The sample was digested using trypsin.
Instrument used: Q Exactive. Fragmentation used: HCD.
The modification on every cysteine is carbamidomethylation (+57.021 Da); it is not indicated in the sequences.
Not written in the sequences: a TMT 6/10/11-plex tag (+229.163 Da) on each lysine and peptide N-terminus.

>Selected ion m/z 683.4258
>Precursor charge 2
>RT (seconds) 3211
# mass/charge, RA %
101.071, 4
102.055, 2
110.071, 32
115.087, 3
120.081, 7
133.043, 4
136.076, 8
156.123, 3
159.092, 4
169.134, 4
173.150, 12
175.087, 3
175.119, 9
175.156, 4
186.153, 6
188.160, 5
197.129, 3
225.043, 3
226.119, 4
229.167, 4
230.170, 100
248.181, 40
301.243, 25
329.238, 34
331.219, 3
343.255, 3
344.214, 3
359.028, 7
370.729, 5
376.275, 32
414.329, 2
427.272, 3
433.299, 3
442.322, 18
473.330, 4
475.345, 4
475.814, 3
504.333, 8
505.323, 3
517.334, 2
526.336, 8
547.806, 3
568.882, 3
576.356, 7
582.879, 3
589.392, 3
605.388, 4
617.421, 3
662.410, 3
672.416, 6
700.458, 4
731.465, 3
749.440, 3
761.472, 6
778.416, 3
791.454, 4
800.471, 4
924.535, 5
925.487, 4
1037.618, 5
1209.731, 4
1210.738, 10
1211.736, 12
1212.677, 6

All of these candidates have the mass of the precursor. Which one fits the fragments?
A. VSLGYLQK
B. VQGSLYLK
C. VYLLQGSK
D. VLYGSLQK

The answer is VLYGSLQK, option D. The counts of b and y ions that match are 6 for A, 3 for B, 5 for C and 11 for D.

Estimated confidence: secure, 99%
Peak labels: 101.071 immonium Q, 136.076 immonium Y, 230.170 intact tag, 301.243 a1, 329.238 b1, 344.214 y4-NH3^2, 376.275 y1, 414.329 a2, 442.322 b2, 504.333 y2, 605.388 b3, 617.421 y3, 662.410 b4, 749.440 b5, 761.472 y5, 924.535 y6, 1037.618 y7
Probable second peptide in the scan: VIFSDAEK, 2+, precursor 683.90. Ions: 576.356 y3, 589.392 b3, 778.416 y5, 791.454 b5, 925.487 y6